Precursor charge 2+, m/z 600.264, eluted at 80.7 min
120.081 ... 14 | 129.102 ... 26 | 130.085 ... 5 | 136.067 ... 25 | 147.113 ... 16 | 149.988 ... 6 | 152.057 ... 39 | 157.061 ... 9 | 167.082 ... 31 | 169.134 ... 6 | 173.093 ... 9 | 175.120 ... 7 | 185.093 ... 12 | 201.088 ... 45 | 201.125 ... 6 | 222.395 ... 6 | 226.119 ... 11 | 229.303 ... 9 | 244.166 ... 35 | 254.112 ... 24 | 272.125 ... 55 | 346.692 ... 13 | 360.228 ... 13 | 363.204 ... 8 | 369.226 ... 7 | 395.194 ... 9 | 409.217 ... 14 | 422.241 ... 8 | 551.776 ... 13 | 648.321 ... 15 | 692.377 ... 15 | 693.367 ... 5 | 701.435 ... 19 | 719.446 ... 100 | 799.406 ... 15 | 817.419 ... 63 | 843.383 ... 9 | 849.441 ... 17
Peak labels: y1 +K = 147.113, y2 +P = 244.166, y5 +IC[+57.0215]M = 648.321, y1-H2O = 129.102, y1-NH3 = 130.085, b2-H3PO4 = 157.061, b3-H3PO4 = 254.112
Proposed sequence: SS[+79.9663]PSIIC[+57.0215]MPK, probability 0.65; else S[+79.9663]SPSIIC[+57.0215]MPK, probability 0.20; else another sequence or form, probability 0.15
The fragments leave the site open.
From protein: CCR4-NOT transcription complex subunit 2 (CNOT2, Q9NZN8) | Protein positions: 169-178

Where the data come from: The origin of the sample is Homo sapiens. Recorded for this sample: strain: Nalm-6; material: leukaemia cells isolated from co-culture; health: acute lymphoblastic leukaemia; medium: RPMI 1640 with 10% FBS; extract: phosphopeptides (TiO2 enrichment). Protein cleavage by trypsin. These spectra were measured on Q Exactive.